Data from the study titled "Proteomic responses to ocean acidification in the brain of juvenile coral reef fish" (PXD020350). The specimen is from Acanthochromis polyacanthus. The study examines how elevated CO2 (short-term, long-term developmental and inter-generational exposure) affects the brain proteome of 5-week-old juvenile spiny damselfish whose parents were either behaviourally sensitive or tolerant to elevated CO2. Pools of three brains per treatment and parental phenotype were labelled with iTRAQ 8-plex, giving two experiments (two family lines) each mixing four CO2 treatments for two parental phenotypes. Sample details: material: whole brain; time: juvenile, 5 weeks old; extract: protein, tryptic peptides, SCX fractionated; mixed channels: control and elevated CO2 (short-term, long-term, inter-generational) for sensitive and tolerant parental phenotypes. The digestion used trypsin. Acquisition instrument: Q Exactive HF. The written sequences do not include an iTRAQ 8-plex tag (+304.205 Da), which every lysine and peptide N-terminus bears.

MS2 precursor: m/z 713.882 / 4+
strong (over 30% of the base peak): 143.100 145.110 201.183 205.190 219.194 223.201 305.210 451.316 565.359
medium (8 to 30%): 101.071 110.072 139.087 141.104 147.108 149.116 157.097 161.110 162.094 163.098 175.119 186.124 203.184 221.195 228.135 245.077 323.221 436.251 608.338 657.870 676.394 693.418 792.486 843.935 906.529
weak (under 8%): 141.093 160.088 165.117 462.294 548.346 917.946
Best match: MSMKEVDEQM(+15.99)LNVQNK [0.99]
Modified residues: oxidation on M10; Molecular formula: C99[13C]21H206N31[15N]3O38S3; Explained intensity: 29%
Ions assigned:
immonium Q: 101.071
whole tag: 305.210
b1+: 436.251
y1+: 451.316
y2+: 565.359
b5++: 608.338
b6++: 657.870
y3-NH3+: 676.394
y3+: 693.418
y4+: 792.486
b9++: 843.935
y5+: 906.529